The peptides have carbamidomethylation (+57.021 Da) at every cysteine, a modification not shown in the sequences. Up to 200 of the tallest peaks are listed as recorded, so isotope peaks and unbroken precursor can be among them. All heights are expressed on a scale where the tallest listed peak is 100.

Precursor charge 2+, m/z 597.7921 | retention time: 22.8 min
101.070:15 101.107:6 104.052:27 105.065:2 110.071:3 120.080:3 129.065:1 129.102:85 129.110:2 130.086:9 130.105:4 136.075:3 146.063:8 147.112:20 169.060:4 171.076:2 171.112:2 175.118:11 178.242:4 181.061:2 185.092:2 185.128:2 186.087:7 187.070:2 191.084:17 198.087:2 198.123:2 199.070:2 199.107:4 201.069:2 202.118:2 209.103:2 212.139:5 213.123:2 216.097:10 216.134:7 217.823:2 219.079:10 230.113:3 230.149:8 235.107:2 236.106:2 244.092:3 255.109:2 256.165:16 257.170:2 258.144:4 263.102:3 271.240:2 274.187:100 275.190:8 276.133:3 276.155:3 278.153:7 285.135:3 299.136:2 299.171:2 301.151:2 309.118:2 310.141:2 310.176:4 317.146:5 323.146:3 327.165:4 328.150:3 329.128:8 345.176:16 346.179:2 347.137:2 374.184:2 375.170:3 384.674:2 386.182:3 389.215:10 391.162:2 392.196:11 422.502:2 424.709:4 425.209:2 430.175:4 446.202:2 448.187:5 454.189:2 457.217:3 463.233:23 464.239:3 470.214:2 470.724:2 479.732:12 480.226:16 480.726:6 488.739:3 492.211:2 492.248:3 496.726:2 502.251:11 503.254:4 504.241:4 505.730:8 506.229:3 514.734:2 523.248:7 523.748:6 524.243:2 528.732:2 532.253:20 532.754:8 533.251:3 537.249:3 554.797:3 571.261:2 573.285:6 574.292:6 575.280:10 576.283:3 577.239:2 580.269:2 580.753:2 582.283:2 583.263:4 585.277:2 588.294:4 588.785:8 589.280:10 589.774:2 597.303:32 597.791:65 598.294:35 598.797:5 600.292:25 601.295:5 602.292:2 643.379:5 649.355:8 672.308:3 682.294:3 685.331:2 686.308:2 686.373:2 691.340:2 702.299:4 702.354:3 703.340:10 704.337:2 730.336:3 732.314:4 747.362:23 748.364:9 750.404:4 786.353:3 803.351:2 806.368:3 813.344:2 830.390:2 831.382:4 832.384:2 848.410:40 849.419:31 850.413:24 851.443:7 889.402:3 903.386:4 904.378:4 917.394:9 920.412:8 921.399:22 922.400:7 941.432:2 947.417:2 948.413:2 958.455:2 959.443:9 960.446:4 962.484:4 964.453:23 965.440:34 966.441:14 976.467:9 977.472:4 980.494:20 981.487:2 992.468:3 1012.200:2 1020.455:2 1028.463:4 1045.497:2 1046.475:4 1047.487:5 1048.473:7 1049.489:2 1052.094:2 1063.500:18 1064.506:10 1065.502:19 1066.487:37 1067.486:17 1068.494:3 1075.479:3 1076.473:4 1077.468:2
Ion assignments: 175.118 = y1, 274.187 = y2, 389.215 = y3, 504.241 = y4, 575.280 = y5, 703.340 = y6, 965.440 = y8, 1066.487 = y9, 230.149 = b2, 345.176 = b3, 492.248 = b4, 691.340 = b6, 806.368 = b7, 921.399 = b8, 1020.455 = b9, 685.331 = y6-18, 686.308 = y6-17, 947.417 = y8-18, 1048.473 = y9-18, 212.139 = b2-18, 213.123 = b2-17, 327.165 = b3-18, 328.150 = b3-17, 903.386 = b8-18, 904.378 = b8-17, 101.107 = a1, 992.468 = a9, 588.785 = prec-18^2, 589.280 = prec-17^2, 597.791 = prec^2, 391.162 = int(DFQ), 492.211 = int(TDFQ), 101.070 = Q immonium, 120.080 = F immonium, 275.190 = y2 isotope, 346.179 = b3 isotope, 576.283 = y5 isotope, 598.294 = prec^2 isotope, 598.797 = prec^2 2nd isotope, 704.337 = y6 isotope, 922.400 = b8 isotope, 948.413 = y8-18 isotope, 966.441 = y8 isotope, 1067.486 = y9 isotope, 1068.494 = y9 2nd isotope
Proposed sequence: KTDFQAN(deam)DVR, firm
Error: +1.7 ppm; Backbone bonds with an ion: 9 of 9; Order taken from the database: none

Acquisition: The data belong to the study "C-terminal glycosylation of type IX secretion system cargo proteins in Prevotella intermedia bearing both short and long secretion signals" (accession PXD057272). The sample originates from Prevotella intermedia ATCC 25611 = DSM 20706. Protease used: trypsin. Fragmentation: HCD; instrument: Orbitrap Fusion Lumos.